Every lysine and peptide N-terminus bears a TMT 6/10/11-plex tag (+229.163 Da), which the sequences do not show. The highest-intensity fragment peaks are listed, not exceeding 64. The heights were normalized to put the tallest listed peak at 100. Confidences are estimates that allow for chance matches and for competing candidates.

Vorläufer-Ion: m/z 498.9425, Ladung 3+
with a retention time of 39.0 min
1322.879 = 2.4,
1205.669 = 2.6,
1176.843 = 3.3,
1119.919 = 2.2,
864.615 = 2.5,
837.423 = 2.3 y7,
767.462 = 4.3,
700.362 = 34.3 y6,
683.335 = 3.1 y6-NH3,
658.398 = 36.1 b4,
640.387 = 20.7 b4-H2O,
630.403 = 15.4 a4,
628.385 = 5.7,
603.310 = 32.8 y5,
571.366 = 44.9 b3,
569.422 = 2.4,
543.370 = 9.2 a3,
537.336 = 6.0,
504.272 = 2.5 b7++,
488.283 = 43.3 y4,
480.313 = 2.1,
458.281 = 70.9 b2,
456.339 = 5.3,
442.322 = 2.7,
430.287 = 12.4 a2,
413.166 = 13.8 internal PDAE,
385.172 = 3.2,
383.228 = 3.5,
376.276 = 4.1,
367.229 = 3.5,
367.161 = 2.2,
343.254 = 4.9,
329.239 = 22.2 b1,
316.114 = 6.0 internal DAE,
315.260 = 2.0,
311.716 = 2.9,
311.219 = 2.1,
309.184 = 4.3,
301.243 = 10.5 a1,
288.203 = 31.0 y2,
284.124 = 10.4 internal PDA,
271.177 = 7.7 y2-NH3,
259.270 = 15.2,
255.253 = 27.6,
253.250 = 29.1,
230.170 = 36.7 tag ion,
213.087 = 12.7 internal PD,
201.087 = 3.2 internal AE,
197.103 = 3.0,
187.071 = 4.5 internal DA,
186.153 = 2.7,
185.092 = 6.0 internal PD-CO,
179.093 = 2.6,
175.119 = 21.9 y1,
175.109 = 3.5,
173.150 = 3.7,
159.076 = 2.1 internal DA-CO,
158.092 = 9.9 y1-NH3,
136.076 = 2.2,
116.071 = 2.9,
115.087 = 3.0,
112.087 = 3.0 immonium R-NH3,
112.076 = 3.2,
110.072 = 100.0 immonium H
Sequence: VELSHPDAELR
Certainty: 99%
Modifications: only the fixed ones
Error: +1.1 ppm
Observed mass: 1493.806 Da

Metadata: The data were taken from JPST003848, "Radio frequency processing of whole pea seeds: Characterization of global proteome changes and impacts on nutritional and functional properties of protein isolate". The sample was obtained from Lathyrus oleraceus subsp. oleraceus. Protein isolate from pea seeds, TMT labelling, fractionation into 8 fractions per plex, LC-MS/MS on Q Exactive. Recorded for this sample: material: seed protein isolate. Protease for the digest: trypsin. Acquisition instrument: Q Exactive.